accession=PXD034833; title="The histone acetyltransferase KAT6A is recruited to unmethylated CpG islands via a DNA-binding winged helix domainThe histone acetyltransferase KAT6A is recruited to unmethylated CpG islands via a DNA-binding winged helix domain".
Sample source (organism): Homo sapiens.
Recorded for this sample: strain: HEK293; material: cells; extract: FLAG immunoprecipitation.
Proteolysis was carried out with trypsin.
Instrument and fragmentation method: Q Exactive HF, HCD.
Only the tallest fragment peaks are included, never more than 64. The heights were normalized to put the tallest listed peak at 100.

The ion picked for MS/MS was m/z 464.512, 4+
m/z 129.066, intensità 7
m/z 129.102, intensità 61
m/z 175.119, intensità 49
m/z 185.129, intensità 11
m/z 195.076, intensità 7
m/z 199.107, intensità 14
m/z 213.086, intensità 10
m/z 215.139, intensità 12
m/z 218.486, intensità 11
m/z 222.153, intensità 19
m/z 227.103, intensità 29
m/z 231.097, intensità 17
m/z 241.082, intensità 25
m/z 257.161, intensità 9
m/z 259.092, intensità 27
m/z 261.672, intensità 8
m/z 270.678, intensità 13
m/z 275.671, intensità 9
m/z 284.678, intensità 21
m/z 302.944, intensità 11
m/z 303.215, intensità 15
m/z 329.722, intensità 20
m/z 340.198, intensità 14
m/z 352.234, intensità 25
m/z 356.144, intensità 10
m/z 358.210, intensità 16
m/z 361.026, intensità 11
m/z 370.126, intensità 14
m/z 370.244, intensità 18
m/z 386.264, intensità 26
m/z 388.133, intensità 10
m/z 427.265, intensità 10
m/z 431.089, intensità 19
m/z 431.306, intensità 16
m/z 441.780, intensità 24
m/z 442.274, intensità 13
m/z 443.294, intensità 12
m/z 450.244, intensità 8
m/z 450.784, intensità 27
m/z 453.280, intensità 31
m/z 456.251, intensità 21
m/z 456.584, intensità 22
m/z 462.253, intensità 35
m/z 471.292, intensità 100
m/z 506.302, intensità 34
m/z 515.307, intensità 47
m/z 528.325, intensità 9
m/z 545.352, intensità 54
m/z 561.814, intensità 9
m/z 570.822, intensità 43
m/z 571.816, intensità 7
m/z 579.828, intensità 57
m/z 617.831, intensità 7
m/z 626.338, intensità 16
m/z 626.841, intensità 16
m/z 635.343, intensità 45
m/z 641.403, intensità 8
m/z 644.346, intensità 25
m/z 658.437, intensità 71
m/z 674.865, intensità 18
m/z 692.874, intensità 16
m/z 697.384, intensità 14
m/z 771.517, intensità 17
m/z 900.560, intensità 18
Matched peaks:
  175.119 y1
  303.215 y2
  431.306 y3
  545.352 y4
  658.437 y5
  329.722 y5^2
  771.517 y6
  386.264 y6^2
  900.560 y7
  450.784 y7^2
  515.307 y8^2
  579.828 y9^2
  644.346 y10^2
  692.874 y11^2
  462.253 y11^3
  129.066 b2
  257.161 b3
  370.244 b4
  471.292 b5
  284.678 b6^2
  697.384 b7
  528.325 y4-NH3
  641.403 y5-NH3
  441.780 y7-H2O^2
  442.274 y7-NH3^2
  506.302 y8-H2O^2
  570.822 y9-H2O^2
  635.343 y10-H2O^2
  352.234 b4-H2O
  453.280 b5-H2O
  275.671 b6-H2O^2
  443.294 a5
  199.107 int. TP
  215.139 int. LT
  227.103 int. PE
  231.097 int. EE-CO
  241.082 int. EE-H2O
  259.092 int. EE
  356.144 int. PEE
  370.126 int. EEE-H2O
  388.133 int. EEE
Possible identities:
1. GAKLTPEEEEILNKKR | high
Modified residues: none
Intensity explained: 76%
Bond coverage: 14 of 15
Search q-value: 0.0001
Source protein: Small ribosomal subunit protein eS8 (RPS8, P62241)
Protein positions: 126-141
Order not shown by the fragments: G1-A2